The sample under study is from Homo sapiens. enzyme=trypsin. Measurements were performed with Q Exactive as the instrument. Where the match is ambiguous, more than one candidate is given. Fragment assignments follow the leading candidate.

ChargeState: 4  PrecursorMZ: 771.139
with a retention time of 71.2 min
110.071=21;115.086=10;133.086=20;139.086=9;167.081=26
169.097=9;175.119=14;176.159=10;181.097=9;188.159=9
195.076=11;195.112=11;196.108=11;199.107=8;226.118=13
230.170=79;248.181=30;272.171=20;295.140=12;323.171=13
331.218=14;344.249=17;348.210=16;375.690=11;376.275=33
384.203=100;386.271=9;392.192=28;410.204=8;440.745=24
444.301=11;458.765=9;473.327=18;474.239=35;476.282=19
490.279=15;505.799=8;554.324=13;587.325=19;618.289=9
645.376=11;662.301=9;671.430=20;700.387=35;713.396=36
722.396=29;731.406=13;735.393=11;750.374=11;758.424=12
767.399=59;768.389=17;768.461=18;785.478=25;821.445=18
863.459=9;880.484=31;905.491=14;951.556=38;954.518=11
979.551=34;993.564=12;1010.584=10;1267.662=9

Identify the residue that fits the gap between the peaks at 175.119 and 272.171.
The spacing comes out at 97.052. That corresponds to proline (P), residue mass 97.053.

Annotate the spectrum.
y_1 +R at 175.119, y_2 +P at 272.171, y_6 at 785.478, y_8 +PQ at 1010.584, y_8^2 at 505.799, y_9^2 +P at 554.324, b_1 +[TMT6plex]-R at 386.271, b_4 +HED at 767.399, b_4^2 at 384.203, b_5 +L at 880.484, b_5^2 at 440.745, b_6 +V at 979.551, b_6^2 at 490.279, y_8-NH3 at 993.564, y_11-H3PO4^2 at 645.376, y_13-H3PO4^2 at 758.424, b_4-NH3 at 750.374, b_4-NH3^2 at 375.690, b_5-NH3 at 863.459, a_6 at 951.556, int. PAG at 226.118, int. PPQ at 323.171, imm. H at 110.071, intact tag at 230.170

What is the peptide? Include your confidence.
{"[TMT6plex]-RHEDLVPPAGS[Phospho]PELS[Phospho]PPQPLFRPR": 0.99}

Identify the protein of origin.
Histone-lysine N-methyltransferase SETD1B (SETD1B, Q9UPS6), residues 1649 to 1672.

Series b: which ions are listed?
b1, b4, b5 and b6.

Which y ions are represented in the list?
y1, y2, y6, y8 and y9.